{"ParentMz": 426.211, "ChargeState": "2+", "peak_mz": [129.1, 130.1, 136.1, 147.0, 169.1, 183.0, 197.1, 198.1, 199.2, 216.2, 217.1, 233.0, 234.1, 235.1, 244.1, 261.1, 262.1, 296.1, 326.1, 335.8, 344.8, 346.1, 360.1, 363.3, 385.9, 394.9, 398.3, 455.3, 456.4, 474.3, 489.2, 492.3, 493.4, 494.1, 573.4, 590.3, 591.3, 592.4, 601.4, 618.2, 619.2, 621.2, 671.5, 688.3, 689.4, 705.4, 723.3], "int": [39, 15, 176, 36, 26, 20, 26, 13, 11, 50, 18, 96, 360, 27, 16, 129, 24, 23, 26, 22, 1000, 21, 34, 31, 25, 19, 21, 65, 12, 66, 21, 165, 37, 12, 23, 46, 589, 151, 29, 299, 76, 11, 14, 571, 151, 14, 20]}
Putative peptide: YPVEESK
Conf.: very strong, 99%
Close rivals: none found
Formula: C38H58N8O14 | Calculated mass: 850.4072 Da | Bonds covered: 6 of 6 | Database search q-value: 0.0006 | Observed mass: 850.407 Da | Stretches of unproven order: none
Fragment assignments: y1-H2O+ 129.1 | y1+ 147.0 | y2-H2O+ 216.2 | a2+ 233.0 | y2+ 234.1 | b2+ 261.1 | y5++ 296.1 | y6++ 344.8 | y3-NH3+ 346.1 | b3+ 360.1 | y3+ 363.3 | y4-H2O+ 474.3 | b4+ 489.2 | y4+ 492.3 | y4+ 13C 493.4 | a5+ 590.3 | y5+ 591.3 | y5+ 13C 592.4 | b5+ 618.2 | b5+ 13C 619.2 | y6+ 688.3 | y6+ 13C 689.4

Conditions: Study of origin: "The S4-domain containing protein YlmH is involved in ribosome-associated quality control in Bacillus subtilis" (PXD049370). organism=Bacillus subtilis subsp. subtilis str. 168. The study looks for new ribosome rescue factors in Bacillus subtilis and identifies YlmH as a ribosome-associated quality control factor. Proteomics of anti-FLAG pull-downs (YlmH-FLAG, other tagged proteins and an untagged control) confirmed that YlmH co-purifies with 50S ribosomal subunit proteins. Experimental condition: strain: 168; material: cells; medium: LB; extract: anti-FLAG affinity pull-down, in-gel tryptic digest. Protease: trypsin. Analysis was carried out on Q Exactive Plus. MS2 resolution: low (0.5 m/z tolerance).